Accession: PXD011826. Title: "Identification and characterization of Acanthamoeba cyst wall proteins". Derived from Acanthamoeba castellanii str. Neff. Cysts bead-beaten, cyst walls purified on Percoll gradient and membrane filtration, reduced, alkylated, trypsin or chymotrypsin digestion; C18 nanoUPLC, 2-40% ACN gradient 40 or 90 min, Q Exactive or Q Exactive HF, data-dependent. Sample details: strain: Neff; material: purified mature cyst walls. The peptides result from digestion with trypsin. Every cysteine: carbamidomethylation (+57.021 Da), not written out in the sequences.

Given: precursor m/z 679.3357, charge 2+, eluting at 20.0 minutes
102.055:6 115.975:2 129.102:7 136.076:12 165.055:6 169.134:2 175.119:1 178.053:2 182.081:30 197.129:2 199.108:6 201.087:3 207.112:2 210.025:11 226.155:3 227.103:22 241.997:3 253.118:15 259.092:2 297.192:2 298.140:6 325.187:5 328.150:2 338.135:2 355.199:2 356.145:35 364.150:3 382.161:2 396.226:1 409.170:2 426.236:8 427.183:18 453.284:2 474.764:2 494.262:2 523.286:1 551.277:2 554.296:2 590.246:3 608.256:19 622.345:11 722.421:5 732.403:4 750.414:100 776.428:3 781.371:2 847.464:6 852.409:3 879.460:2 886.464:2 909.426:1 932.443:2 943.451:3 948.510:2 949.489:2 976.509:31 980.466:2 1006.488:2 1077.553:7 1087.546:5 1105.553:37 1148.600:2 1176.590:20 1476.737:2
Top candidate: KPEAPVGAPEEAY (firm)
Mods: none
Molecular formula: C61H92N14O21
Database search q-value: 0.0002
Species: Acanthamoeba castellanii
Precursor neutral mass: 1356.657 Da
Order not fixed by the main ion series: K1-P2, V6-A8
Peak annotations:
m/z 102.055: imm(E)
m/z 136.076: imm(Y)
m/z 169.134: int. PV-CO
m/z 182.081: y1
m/z 197.129: int. PV
m/z 199.108: int. PE-CO
m/z 201.087: int. EA
m/z 226.155: b2
m/z 227.103: int. PE
m/z 253.118: y2
m/z 259.092: int. EE
m/z 298.140: int. PEA
m/z 325.187: int. APVG
m/z 338.135: int. PEE-H2O
m/z 355.199: b3
m/z 356.145: int. PEE
m/z 364.150: y3-H2O
m/z 382.161: y3
m/z 426.236: b4
m/z 427.183: int. APEE
m/z 494.262: int. PEAPV
m/z 523.286: b5
m/z 590.246: y5-H2O
m/z 608.256: y5
m/z 722.421: a8
m/z 732.403: b8-H2O
m/z 750.414: b8
m/z 847.464: b9
m/z 932.443: y9
m/z 948.510: a10
m/z 976.509: b10
m/z 1077.553: a11
m/z 1087.546: b11-H2O
m/z 1105.553: b11
m/z 1148.600: a12
m/z 1176.590: b12